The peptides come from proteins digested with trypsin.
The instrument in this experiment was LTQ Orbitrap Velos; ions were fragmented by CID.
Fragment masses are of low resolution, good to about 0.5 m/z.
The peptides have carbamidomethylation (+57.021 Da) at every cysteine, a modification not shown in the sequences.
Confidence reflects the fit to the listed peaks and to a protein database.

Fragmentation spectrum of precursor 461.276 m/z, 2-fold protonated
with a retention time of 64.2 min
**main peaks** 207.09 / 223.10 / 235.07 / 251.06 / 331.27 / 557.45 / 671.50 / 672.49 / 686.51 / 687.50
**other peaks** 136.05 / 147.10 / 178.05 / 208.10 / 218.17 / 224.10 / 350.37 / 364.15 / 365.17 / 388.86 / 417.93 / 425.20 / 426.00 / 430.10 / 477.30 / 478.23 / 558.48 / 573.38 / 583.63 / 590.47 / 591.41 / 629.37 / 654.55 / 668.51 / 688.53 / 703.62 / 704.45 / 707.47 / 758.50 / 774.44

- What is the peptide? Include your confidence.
  SYNLLLAK [confident]

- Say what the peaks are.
  136.05 immonium Y, 147.10 y1, 218.17 y2, 223.10 a2, 251.06 b2, 331.27 y3, 365.17 b3, 417.93 y7^2, 478.23 b4, 557.45 y5, 558.48 y5 isotope, 573.38 b5-H2O, 591.41 b5, 671.50 y6, 672.49 y6 isotope, 686.51 b6-H2O, 687.50 b6-H2O isotope, 704.45 b6, 758.50 b7-NH3

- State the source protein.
  Adenylate kinase (adk, Q601J4, Mesomycoplasma hyopneumoniae), residues 136 to 143.